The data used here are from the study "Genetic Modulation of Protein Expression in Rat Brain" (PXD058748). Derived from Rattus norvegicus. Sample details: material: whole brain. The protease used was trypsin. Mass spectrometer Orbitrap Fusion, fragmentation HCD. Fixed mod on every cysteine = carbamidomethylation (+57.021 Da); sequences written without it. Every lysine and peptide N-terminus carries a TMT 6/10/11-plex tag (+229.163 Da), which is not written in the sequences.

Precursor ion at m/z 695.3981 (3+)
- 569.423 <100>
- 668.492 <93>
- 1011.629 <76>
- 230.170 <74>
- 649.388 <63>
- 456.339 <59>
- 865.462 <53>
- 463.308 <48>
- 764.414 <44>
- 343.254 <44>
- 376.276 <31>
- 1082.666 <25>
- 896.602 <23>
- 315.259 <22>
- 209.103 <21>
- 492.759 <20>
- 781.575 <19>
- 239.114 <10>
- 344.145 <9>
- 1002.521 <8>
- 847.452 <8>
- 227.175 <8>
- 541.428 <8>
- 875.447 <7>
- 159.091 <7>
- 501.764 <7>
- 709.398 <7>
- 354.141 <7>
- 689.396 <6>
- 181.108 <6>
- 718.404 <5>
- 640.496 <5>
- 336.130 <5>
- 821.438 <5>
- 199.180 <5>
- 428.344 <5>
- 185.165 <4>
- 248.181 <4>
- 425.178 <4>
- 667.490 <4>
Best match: ILLVIDDAHTDWSK
Probability correct: 0.99
PTMs: only the fixed ones
Molecular formula: C90[13C]8H156N20[15N]2O27
Explained intensity: 97%
Backbone bonds with an ion: 13 of 13
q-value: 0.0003
Protein match: Synapsin-3 (Syn3, O70441)
Residues the ladder does not order: none
Fragment ions: 569.42 [b3]; 668.49 [b4]; 1011.63 [b7]; 230.17 [whole tag]; 649.39 [y3]; 456.34 [b2]; 865.46 [y5]; 463.31 [y2]; 764.41 [y4]; 343.25 [b1]; 376.28 [y1]; 1082.67 [b8]; 896.60 [b6]; 315.26 [a1]; 209.10 [int AH]; 492.76 [y6-H2O^2+]; 781.58 [b5]; 239.11 [int HT]; 344.15 [int IDD]; 1002.52 [y6]; 847.45 [y5-H2O]; 227.18 [int LL]; 541.43 [a3]; 159.09 [immonium W]; 501.76 [y6^2+]; 709.40 [b11-H2O^2+]; 354.14 [int HTD]; 689.40 [p-H2O^3+]; 181.11 [int AH-CO]; 718.40 [b11^2+]; 640.50 [a4]; 336.13 [int HTD-H2O]; 199.18 [int LL-CO]; 428.34 [a2]; 425.18 [int DAHT]